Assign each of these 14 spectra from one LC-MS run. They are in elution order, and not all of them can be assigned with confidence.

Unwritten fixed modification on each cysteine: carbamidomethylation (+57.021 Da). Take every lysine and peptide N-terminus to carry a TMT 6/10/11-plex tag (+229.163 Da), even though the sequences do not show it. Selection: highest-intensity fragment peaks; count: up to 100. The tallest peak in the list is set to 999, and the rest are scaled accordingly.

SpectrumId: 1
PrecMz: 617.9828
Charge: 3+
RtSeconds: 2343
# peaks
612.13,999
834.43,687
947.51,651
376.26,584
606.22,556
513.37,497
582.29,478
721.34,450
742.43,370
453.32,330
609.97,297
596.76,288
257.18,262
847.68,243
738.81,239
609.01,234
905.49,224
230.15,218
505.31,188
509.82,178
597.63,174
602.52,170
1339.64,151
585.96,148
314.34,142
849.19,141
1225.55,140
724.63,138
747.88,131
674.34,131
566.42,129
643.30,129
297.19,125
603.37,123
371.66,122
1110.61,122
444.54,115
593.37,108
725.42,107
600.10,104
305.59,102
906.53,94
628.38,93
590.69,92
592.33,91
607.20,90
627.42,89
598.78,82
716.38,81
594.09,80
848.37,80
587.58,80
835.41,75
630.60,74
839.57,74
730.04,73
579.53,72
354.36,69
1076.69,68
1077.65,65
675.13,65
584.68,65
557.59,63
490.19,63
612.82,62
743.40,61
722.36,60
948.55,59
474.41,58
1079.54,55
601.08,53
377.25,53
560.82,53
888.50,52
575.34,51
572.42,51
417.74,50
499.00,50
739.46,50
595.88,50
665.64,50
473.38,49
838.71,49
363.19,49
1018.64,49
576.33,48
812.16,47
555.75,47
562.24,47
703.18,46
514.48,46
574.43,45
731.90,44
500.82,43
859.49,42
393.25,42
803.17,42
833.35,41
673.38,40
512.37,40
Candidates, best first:
1. CDSEILYN[Deamidated]NHK (0.60)
2. CDSEILYNN[Deamidated]HK (0.35)
The doubt is over which residue is modified.
Explained peaks, assuming the first:
376.26	y1
513.37	y2
257.18	y2^2
627.42	y3
314.34	y3^2
742.43	y4
905.49	y5
453.32	y5^2
1018.64	y6
509.82	y6^2
566.42	y7^2
674.34	y9^2
731.90	y10^2
505.31	b2
592.33	b3
721.34	b4
834.43	b5
417.74	b5^2
947.51	b6
474.41	b6^2
1110.61	b7
1225.55	b8
1339.64	b9
738.81	b10^2
888.50	y5-17
612.13	parent-18^3
377.25	y1+i
514.48	y2+i
722.36	b4+i
743.40	y4+i
835.41	b5+i
906.53	y5+i
948.55	b6+i

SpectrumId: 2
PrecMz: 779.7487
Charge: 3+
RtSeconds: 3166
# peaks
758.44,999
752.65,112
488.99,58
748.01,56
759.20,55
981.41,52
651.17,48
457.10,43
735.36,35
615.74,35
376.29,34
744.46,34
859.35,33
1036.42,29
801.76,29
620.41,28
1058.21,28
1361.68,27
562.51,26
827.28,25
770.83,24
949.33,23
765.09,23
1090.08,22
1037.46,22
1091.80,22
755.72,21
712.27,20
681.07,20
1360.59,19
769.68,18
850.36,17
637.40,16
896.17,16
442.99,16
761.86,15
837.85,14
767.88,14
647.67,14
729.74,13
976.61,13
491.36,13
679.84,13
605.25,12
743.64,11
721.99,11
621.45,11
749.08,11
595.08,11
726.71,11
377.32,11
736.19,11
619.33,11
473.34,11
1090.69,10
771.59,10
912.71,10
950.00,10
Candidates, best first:
1. M[Oxidation]KLEPNLGEDDEDK with an M+1 precursor (0.95)
Cleavages seen: 5 of 13; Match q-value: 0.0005; Residues whose order the peaks leave open: M1-E4, P5-L7, G8-D10, E12-D13
Explained peaks:
376.29	y1
620.41	y3
735.36	y4
1036.42	y7
488.99	b4^2
651.17	b7^2
621.45	y3+i
736.19	y4+i
1037.46	y7+i

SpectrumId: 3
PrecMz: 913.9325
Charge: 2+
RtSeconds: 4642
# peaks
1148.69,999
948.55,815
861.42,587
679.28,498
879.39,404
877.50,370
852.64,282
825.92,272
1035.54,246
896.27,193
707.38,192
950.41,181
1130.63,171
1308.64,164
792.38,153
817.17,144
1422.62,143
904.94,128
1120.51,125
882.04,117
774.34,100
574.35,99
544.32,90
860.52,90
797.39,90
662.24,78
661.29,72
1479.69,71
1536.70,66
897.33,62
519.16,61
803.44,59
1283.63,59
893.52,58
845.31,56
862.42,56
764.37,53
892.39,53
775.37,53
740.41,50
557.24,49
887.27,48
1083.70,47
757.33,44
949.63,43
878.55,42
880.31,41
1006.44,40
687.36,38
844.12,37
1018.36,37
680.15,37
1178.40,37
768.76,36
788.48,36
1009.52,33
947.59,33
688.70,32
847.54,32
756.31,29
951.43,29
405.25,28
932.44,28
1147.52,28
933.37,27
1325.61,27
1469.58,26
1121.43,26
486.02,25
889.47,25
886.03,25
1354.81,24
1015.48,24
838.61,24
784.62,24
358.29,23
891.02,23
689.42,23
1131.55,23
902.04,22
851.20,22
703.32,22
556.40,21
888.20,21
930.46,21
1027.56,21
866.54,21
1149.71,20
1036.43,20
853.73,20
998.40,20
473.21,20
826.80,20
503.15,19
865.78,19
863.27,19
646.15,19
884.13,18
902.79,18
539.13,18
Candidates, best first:
1. QGEYGLASICNGGGGAS (0.99)
Error: +2.0 ppm; Cleavages seen: 12 of 16; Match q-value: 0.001; Specificity: one end was not made by the enzyme; Residues whose order the peaks leave open: G2-E3, G14-S17
Explained peaks:
405.25	y6
519.16	y7
679.28	y8
792.38	y9
879.39	y10
950.41	y11
1120.51	y13
1283.63	y14
1469.58	y16
358.29	b1
544.32	b3
707.38	b4
764.37	b5
877.50	b6
948.55	b7
1035.54	b8
1148.69	b9
1308.64	b10
1422.62	b11
1479.69	b12
1536.70	b13
661.29	y8-18
662.24	y8-17
774.34	y9-18
932.44	y11-18
689.42	b4-18
860.52	b6-17
930.46	b7-18
1130.63	b9-18
904.94	parent-18^2
680.15	y8+i
878.55	b6+i
880.31	y10+i
949.63	b7+i
951.43	y11+i
1036.43	b8+i
1121.43	y13+i
1149.71	b9+i

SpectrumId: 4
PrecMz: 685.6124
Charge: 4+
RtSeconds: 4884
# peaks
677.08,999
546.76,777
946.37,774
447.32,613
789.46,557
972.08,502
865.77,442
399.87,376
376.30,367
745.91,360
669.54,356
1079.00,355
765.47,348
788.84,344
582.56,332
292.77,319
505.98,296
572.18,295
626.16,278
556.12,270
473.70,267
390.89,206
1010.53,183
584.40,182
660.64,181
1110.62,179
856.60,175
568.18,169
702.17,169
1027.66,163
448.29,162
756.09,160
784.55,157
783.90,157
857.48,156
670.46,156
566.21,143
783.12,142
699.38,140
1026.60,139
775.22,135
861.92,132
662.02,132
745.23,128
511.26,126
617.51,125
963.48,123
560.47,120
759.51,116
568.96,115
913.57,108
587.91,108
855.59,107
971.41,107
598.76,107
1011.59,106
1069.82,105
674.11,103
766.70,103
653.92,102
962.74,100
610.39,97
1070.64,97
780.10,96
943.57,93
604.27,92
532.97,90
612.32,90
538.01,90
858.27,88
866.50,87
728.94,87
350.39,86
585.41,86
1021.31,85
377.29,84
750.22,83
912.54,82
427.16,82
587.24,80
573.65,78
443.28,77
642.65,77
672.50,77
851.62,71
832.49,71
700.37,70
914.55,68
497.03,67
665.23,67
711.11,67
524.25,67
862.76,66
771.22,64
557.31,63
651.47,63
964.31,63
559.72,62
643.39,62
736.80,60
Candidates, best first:
1. NVIIWGNHSSTQYPDVN[Deamidated]HAK (0.99)
Error: +0.8 ppm; Cleavages seen: 14 of 19; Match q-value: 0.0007; Residues whose order the peaks leave open: N1-V2, I3-W5, T11-Q12
Explained peaks:
376.30	y1
447.32	y2
584.40	y3
292.77	y3^2
699.38	y4
350.39	y4^2
399.87	y5^2
913.57	y6
1010.53	y7
505.98	y7^2
587.24	y8^2
702.17	y10^2
443.28	b2
855.59	b5
912.54	b6
1026.60	b7
582.56	b8^2
783.90	b12^2
865.77	b13^2
971.41	b15^2
1021.31	b16^2
1079.00	b17^2
669.54	b10^2 or b4
788.84	y12^2 or b19^3
377.29	y1+i
448.29	y2+i
585.41	y3+i
700.37	y4+i
1011.59	y7+i

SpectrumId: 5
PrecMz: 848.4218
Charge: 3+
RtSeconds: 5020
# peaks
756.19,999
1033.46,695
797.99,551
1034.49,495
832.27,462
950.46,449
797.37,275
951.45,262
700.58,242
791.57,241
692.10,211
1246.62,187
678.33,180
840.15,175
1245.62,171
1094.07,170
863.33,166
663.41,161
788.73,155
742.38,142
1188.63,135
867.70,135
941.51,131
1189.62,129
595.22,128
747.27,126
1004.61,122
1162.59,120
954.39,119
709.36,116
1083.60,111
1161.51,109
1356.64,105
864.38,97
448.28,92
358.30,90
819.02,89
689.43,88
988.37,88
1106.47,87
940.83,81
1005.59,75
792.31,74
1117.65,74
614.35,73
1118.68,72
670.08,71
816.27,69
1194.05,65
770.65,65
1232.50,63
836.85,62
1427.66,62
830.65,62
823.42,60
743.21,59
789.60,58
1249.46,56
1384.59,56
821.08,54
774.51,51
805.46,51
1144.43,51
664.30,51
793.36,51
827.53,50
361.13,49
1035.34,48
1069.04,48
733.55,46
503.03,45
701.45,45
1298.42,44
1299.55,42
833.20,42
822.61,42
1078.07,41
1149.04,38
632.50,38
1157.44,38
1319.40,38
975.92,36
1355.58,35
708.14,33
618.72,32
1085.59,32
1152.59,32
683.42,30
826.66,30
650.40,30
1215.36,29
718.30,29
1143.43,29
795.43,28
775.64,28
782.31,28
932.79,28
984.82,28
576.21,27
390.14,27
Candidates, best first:
1. QPYAVSELAGHQT[Dehydrated]SAESWGTGR (0.90)
Error: +1.3 ppm; Cleavages seen: 15 of 21; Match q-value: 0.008; Residues whose order the peaks leave open: P2-A4, V5-E7, T20-R22
Explained peaks:
390.14	y4
576.21	y5
663.41	y6
792.31	y7
863.33	y8
950.46	y9
1033.46	y10
1161.51	y11
1355.58	y13
678.33	y13^2
358.30	b1
689.43	b4
1004.61	b7
1117.65	b8
1188.63	b9
1245.62	b10
692.10	b11^2
756.19	b12^2
797.37	b13^2
940.83	b16^2
1106.47	b19^2
832.27	b14-18^2 or b14-17^2
664.30	y6+i
864.38	y8+i
951.45	y9+i
1005.59	b7+i
1034.49	y10+i

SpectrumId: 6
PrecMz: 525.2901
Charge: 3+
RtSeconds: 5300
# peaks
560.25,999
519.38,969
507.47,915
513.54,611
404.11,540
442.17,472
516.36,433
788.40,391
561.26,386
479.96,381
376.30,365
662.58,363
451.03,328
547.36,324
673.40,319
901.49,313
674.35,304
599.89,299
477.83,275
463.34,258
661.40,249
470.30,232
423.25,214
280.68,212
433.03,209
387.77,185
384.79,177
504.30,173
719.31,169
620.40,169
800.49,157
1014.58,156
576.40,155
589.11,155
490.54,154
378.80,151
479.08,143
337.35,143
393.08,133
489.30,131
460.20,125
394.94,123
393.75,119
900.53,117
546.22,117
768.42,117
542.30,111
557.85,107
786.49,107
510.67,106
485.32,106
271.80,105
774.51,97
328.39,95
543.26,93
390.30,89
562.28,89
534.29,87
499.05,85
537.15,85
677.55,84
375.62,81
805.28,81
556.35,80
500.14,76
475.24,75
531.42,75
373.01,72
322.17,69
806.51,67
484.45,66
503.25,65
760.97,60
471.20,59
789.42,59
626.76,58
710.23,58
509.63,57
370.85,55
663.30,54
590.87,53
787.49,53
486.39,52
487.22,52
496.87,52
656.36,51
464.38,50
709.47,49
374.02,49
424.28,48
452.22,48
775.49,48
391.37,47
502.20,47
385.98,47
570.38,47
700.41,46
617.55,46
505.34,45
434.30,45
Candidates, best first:
1. DN[Deamidated]TINLIHTFR (0.98)
Error: +1.4 ppm; Cleavages seen: 9 of 10; Residues whose order the peaks leave open: D1-N2
Explained peaks:
322.17	y2
423.25	y3
560.25	y4
280.68	y4^2
673.40	y5
337.35	y5^2
786.49	y6
393.75	y6^2
900.53	y7
451.03	y7^2
507.47	y8^2
557.85	y9^2
460.20	b2
788.40	b5
394.94	b5^2
901.49	b6
1014.58	b7
576.40	b8^2
700.41	b10^2
542.30	y4-18
442.17	b2-18 or b6-18^2
519.38	parent-18^3
424.28	y3+i
787.49	y6+i
789.42	b5+i

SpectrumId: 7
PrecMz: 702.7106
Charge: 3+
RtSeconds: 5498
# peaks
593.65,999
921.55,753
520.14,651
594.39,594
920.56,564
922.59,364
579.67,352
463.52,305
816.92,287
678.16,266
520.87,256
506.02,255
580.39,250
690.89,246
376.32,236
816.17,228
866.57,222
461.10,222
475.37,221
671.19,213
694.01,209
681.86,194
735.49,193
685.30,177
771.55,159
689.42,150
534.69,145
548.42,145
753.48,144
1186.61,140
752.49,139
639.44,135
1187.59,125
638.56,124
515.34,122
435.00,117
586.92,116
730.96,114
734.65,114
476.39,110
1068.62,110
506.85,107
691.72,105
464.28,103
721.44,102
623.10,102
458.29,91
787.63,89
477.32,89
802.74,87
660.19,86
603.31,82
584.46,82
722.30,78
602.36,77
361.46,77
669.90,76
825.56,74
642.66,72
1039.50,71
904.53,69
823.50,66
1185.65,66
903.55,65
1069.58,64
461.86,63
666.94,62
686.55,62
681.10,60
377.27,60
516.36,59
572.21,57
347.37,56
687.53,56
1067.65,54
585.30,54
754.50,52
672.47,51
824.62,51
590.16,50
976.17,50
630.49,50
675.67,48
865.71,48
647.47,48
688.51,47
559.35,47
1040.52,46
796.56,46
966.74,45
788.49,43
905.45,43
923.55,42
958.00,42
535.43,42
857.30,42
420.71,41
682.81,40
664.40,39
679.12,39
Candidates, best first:
1. CHGHFGLFPANYVK with an M+1 precursor (0.98)
Cleavages seen: 10 of 13; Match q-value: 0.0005; Residues whose order the peaks leave open: C1-H4
Explained peaks:
376.32	y1
475.37	y2
638.56	y3
752.49	y4
823.50	y5
920.56	y6
1067.65	y7
534.69	y7^2
721.44	b4
435.00	b5^2
463.52	b6^2
520.14	b7^2
1185.65	b8
593.65	b8^2
734.65	b11^2
816.17	b12^2
458.29	y2-17
735.49	y4-17
903.55	y6-17
584.46	b3 or b8-18^2
377.27	y1+i

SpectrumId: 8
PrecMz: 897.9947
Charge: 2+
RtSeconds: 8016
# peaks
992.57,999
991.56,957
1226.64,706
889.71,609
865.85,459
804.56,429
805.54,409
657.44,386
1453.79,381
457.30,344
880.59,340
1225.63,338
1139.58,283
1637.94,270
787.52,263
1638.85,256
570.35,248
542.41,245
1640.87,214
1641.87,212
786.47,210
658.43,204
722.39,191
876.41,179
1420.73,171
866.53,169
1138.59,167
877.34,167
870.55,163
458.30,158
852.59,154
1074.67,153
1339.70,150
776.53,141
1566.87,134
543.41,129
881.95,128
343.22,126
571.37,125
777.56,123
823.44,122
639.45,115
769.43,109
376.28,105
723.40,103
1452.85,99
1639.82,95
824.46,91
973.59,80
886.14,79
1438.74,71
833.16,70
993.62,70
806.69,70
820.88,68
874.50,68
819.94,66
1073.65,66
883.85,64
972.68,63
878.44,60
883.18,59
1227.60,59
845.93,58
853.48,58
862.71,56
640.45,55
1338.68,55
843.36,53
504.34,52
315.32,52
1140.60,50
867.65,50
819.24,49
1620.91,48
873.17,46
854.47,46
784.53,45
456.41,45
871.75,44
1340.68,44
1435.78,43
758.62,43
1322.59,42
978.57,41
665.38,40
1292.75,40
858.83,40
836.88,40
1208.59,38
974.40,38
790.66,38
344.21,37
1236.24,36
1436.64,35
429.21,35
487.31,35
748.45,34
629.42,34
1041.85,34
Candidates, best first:
1. LNISFPATGCQ[Deamidated]K (0.95)
Error: -0.2 ppm; Cleavages seen: 9 of 11; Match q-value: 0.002; Residues whose order the peaks leave open: P6-A7, C10-Q11
Explained peaks:
376.28	y1
665.38	y3
722.39	y4
823.44	y5
991.56	y7
1138.59	y8
1225.63	y9
1338.68	y10
1452.85	y11
343.22	b1
457.30	b2
570.35	b3
657.44	b4
804.56	b5
972.68	b7
1073.65	b8
876.41	y6-18
973.59	y7-18
1208.59	y9-17
1435.78	y11-17
639.45	b4-18
786.47	b5-18
787.52	b5-17
315.32	a1
542.41	a3
629.42	a4
776.53	a5
571.37	b3+i
658.43	b4+i
723.40	y4+i
1436.64	y11-17+i

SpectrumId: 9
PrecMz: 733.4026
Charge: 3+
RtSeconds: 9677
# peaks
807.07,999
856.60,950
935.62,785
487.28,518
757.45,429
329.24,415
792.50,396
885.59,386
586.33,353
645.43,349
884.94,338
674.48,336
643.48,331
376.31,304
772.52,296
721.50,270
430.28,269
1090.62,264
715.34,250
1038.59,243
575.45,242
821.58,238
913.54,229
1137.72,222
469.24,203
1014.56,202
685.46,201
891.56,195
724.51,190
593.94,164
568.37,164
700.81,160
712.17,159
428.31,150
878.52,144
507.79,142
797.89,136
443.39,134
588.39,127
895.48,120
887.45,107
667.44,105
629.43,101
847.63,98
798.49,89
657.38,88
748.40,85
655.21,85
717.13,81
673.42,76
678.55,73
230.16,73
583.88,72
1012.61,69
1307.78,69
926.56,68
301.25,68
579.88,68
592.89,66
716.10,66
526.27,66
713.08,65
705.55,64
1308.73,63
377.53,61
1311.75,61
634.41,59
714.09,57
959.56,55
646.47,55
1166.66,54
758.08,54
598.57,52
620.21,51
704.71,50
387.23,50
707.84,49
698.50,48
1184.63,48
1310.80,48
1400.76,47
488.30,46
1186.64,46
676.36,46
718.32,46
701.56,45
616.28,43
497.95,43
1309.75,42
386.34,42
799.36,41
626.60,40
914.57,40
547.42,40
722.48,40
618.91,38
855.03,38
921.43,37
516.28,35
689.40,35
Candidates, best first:
1. DQLSVLEN[Deamidated]GVDIVVGTPGR (0.95)
Error: +3.0 ppm; Cleavages seen: 11 of 18; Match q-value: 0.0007; Residues whose order the peaks leave open: D1-S4, N8-G9, P17-R19
Explained peaks:
329.24	y3
430.28	y4
487.28	y5
685.46	y7
798.49	y8
913.54	y9
1184.63	y12
592.89	y12^2
657.38	y13^2
673.42	b4
772.52	b5
885.59	b6
443.39	b6^2
1014.56	b7
507.79	b7^2
1186.64	b9
593.94	b9^2
643.48	b10^2
1400.76	b11
700.81	b11^2
757.45	b12^2
856.60	b14^2
884.94	b15^2
935.62	b16^2
469.24	y5-18
667.44	y7-18
1166.66	y12-18
634.41	b10-18^2
748.40	b12-18^2
847.63	b14-18^2
926.56	b16-18^2
645.43	a4
568.37	b3-18 or y6-18
586.33	y6 or b3
797.89	b13-18^2 or y16-18^2
807.07	y16^2 or b13^2
488.30	y5+i
799.36	y8+i
914.57	y9+i

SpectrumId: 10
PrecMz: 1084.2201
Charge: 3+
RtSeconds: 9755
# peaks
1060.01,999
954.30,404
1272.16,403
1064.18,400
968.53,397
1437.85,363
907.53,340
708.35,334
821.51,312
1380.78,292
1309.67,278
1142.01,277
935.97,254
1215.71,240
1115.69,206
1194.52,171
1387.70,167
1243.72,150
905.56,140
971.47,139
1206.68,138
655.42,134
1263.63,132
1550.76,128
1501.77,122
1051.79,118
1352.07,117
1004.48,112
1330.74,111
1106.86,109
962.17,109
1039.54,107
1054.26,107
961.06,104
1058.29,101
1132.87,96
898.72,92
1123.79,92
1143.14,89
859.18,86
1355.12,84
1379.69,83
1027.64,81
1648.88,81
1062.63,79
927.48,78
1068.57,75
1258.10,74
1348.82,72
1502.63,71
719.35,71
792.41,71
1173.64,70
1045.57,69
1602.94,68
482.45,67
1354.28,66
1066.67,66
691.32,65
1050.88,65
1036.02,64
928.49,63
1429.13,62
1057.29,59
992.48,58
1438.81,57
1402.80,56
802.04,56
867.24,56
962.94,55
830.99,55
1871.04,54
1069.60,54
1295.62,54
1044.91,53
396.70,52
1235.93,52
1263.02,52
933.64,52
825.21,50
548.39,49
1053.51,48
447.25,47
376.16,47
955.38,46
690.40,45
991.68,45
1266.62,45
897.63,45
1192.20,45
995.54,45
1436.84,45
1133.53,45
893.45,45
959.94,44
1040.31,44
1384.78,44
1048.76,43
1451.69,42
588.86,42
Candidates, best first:
1. HTGPGILSMAN[Deamidated]AGPNTNGSQFFICTAK (0.98)
Error: +2.1 ppm; Cleavages seen: 21 of 26; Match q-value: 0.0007; Residues whose order the peaks leave open: H1-I6
Explained peaks:
376.16	y1
447.25	y2
548.39	y3
708.35	y4
821.51	y5
968.53	y6
1115.69	y7
1243.72	y8
1330.74	y9
1387.70	y10
1501.77	y11
1602.94	y12
802.04	y12^2
859.18	y13^2
907.53	y14^2
1871.04	y15
935.97	y15^2
971.47	y16^2
1064.18	y18^2
1173.64	y20^2
792.41	b6
396.70	b6^2
905.56	b7
992.48	b8
1194.52	b10
1309.67	b11
655.42	b11^2
1380.78	b12
719.35	b13^2
1648.88	b15
961.06	b18^2
1004.48	b19^2
1068.57	b20^2
1142.01	b21^2
1215.71	b22^2
1272.16	b23^2
1352.07	b24^2
1402.80	b25^2
690.40	y4-18
995.54	b19-18^2
1206.68	b22-18^2
1060.01	b20-18^2 or b20-17^2
1437.85	b13 or b26^2
1502.63	y11+i

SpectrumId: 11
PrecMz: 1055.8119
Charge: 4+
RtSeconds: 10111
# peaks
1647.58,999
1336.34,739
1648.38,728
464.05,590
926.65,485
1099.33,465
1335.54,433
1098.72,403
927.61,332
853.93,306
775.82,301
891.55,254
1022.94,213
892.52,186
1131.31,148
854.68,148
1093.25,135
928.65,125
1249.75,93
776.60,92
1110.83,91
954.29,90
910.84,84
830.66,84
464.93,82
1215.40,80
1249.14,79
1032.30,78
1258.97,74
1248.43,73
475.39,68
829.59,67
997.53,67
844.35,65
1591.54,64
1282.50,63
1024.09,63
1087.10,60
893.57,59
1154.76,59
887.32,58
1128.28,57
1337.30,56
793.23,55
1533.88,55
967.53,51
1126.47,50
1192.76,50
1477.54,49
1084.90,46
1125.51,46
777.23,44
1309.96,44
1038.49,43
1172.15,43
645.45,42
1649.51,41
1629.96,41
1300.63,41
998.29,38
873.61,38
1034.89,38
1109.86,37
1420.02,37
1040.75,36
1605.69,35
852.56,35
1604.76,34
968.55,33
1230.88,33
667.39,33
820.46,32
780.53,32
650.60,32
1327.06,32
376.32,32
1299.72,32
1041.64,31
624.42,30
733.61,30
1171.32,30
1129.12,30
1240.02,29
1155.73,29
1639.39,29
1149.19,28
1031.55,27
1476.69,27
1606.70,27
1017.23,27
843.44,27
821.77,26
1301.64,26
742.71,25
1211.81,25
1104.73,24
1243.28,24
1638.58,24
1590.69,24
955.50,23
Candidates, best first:
1. IENFSAPPDVTTTTSSSSSSSSIRPAN[Deamidated]IDLPPSGIVK with an M+1 precursor (0.85)
2. other (0.15)
Cleavages seen: 15 of 36; Residues whose order the peaks leave open: I1-S5, P7-V10, T11-S15, P25-N27, D29-L30, P32-S33, G34-I35
Explained peaks:
376.32	y1
475.39	y2
645.45	y4
829.59	y6
926.65	y7
464.05	y7^2
1154.76	y9
853.93	y14^2
910.84	y15^2
954.29	y16^2
1215.40	y22^2
820.46	b5
891.55	b6
1299.72	b10
1335.54	b24^2
1476.69	b27^2
1647.58	b30^2
1249.75	y10-18 or y23-18^2
892.52	b6+i
927.61	y7+i
1155.73	y9+i

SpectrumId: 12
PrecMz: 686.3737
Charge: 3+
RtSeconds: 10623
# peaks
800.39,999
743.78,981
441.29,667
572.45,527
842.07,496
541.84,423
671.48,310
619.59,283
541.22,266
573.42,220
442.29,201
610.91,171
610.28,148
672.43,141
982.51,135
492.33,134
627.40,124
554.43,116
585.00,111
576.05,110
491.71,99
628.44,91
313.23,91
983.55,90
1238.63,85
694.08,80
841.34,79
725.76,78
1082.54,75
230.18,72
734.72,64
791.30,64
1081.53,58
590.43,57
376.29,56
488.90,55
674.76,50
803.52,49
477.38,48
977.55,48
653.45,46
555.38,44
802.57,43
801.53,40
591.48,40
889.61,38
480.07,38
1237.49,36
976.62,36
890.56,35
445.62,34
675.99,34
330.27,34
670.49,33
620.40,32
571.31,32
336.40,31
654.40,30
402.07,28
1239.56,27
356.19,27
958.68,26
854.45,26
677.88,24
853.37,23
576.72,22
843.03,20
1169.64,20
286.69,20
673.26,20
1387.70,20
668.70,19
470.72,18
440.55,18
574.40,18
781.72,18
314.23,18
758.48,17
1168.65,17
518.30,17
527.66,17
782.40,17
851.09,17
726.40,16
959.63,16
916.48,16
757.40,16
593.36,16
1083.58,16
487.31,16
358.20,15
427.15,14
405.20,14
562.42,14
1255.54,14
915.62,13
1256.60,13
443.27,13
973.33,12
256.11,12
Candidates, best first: unknown

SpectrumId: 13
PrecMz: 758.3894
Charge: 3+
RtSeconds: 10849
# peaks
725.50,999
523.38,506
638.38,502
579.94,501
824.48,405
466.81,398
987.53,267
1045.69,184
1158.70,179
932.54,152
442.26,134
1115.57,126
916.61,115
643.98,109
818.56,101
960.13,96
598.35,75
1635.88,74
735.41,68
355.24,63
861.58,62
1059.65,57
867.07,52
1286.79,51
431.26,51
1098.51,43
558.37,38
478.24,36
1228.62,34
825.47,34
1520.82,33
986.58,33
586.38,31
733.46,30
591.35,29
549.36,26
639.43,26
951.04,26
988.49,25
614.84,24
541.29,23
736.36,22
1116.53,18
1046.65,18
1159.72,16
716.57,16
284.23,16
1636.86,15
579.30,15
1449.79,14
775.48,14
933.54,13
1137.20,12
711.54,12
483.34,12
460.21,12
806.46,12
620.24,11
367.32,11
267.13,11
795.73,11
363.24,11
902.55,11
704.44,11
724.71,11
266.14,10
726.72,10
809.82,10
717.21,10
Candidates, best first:
1. NNQFQALLQYADPVSAQH (0.99)
Error: +1.1 ppm; Cleavages seen: 15 of 17; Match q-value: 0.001; Specificity: one end was not made by the enzyme; Residues whose order the peaks leave open: N1-Q3
Explained peaks:
284.23	y2
355.24	y3
442.26	y4
541.29	y5
638.38	y6
824.48	y8
987.53	y9
1115.57	y10
1228.62	y11
614.84	y11^2
586.38	b3
733.46	b4
861.58	b5
431.26	b5^2
932.54	b6
466.81	b6^2
1045.69	b7
1158.70	b8
579.94	b8^2
1286.79	b9
643.98	b9^2
1449.79	b10
725.50	b10^2
1520.82	b11
1635.88	b12
818.56	b12^2
867.07	b13^2
916.61	b14^2
960.13	b15^2
1059.65	b17^2
735.41	y7-18
1098.51	y10-17
549.36	y10-18^2
951.04	b15-18^2
986.58	b16-18^2
523.38	b7^2 or y5-18
639.43	y6+i
825.47	y8+i
933.54	b6+i
988.49	y9+i
1046.65	b7+i
1116.53	y10+i
1159.72	b8+i
1636.86	b12+i

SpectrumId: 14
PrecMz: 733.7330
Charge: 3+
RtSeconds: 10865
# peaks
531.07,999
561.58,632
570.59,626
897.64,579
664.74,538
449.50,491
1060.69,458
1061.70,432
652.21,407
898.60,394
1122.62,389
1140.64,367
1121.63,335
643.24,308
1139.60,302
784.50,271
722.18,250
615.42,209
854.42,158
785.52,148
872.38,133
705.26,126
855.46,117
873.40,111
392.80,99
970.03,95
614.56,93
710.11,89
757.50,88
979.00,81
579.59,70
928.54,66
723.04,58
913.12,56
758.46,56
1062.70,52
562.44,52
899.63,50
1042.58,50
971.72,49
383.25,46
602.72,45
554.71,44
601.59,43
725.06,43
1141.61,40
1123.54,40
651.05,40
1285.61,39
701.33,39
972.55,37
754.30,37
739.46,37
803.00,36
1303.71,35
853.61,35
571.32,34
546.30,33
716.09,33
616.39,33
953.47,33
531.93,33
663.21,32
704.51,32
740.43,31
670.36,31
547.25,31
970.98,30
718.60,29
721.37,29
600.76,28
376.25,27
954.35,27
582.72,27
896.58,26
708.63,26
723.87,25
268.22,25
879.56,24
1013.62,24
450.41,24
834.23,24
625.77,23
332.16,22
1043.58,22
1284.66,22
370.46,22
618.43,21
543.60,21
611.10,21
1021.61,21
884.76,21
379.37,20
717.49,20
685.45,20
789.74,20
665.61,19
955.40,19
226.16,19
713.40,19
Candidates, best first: no confident match

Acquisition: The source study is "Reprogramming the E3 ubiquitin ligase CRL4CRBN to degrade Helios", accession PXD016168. The sample material stems from Homo sapiens. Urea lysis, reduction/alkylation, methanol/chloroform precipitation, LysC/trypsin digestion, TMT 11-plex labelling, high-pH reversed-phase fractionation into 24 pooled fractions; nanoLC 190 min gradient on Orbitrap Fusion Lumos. Sample details: run type: fraction series; strain: Jurkat; material: cells; health: T-cell acute lymphoblastic leukemia cell line; time: 4 hours; tmt channels: vehicle (DMSO) x3, ALV1 1 µM, ALV2 1 µM; fraction: 9. Proteins were subjected to digestion with trypsin. Instrument = Orbitrap Fusion Lumos; fragmentation = CID. The fragment scans are low resolution (about ±0.5 m/z).